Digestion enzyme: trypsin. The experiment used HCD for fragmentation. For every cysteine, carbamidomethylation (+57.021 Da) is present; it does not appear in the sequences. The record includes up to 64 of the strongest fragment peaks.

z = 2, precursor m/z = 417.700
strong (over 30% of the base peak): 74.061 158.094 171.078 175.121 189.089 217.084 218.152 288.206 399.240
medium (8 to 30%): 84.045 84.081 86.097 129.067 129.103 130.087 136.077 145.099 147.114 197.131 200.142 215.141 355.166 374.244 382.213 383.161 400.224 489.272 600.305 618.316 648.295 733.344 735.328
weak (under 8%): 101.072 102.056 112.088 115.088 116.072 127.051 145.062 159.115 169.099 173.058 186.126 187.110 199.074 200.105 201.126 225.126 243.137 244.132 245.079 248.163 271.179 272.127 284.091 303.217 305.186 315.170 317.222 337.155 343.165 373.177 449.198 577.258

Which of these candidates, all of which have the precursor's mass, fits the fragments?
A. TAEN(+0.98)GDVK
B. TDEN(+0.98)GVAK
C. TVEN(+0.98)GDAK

Option B.

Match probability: 0.99
Fragment matches: a1 at 74.061, E-H2O immonium at 84.045, K-NH3 immonium at 84.081, E immonium at 102.056, y1-H2O at 129.103, y1-NH3 at 130.087, y1 at 147.114, a2 at 189.089, b2-H2O at 199.074, y2-H2O at 200.142, y2-NH3 at 201.126, b2 at 217.084, y2 at 218.152, N(+0.98)GV internal at 272.127, y3 at 317.222, N(+0.98)GVA internal at 343.165, y4 at 374.244, y5 at 489.272, y6-H2O at 600.305, y6 at 618.316, y7 at 733.344